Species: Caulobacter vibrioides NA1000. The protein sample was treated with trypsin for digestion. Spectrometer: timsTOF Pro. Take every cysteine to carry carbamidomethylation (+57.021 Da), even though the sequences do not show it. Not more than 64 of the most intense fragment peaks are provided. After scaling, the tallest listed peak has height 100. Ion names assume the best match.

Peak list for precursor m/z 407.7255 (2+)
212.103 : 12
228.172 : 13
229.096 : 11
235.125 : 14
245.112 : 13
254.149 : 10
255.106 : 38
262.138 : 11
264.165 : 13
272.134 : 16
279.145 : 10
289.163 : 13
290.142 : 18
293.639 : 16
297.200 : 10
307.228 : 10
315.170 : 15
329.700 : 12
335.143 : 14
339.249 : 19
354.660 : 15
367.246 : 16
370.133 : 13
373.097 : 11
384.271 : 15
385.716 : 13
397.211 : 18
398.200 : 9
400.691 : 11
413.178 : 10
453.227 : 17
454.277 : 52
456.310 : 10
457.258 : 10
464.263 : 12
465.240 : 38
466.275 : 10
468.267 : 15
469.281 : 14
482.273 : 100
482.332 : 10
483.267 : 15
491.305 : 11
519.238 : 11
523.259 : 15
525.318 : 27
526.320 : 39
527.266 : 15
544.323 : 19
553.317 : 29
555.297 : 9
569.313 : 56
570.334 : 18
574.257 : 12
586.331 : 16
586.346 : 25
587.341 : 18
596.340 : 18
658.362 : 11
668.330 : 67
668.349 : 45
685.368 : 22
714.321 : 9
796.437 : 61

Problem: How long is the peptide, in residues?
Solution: It contains 7 residues.

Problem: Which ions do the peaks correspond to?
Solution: y2 +DK = 262.138, b2 +DR = 272.134, b4 +PL = 482.273, b5 +A = 553.317, b6 +D = 668.330, y2-NH3 = 245.112, y3-H2O = 315.170, b2-NH3 = 255.106, b4-H2O = 464.263, b4-NH3 = 465.240, a4 = 454.277, int(RPL) = 367.246

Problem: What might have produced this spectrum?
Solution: DRPLADK
Posterior probability: 0.90

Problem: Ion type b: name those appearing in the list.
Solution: b2, b4, b5 and b6.

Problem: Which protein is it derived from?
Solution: D-aminoacylase (CCNA_03573, A0A0H3CDF8), residues 329 to 335.